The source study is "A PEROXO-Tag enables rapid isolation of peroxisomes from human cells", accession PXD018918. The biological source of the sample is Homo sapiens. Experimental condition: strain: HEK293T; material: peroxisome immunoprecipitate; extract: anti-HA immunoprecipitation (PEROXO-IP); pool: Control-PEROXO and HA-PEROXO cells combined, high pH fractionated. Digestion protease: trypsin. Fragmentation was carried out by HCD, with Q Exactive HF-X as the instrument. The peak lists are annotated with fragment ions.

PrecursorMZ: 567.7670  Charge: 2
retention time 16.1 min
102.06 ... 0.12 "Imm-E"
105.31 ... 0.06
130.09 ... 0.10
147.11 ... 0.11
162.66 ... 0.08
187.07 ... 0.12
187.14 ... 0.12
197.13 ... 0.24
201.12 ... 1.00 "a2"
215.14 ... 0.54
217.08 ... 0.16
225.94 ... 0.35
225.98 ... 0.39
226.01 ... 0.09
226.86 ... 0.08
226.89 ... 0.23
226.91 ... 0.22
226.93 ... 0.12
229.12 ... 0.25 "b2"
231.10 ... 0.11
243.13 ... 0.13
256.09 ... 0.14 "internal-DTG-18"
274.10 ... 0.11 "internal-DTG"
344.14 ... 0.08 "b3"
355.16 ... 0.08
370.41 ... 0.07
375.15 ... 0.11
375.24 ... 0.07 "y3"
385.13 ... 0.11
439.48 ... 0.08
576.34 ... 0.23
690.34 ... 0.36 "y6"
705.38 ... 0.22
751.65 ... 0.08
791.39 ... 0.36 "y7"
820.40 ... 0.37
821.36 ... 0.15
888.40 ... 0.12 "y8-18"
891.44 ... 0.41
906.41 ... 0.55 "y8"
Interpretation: DLDTGEEVTR
Probability correct: 90%
Chemical formula: C45H75N13O21 | Mass error: -0.5 ppm | Explained intensity: 38% | Bond coverage: 4 of 9 | Taxon: Homo sapiens | Precursor neutral mass: 1133.519 Da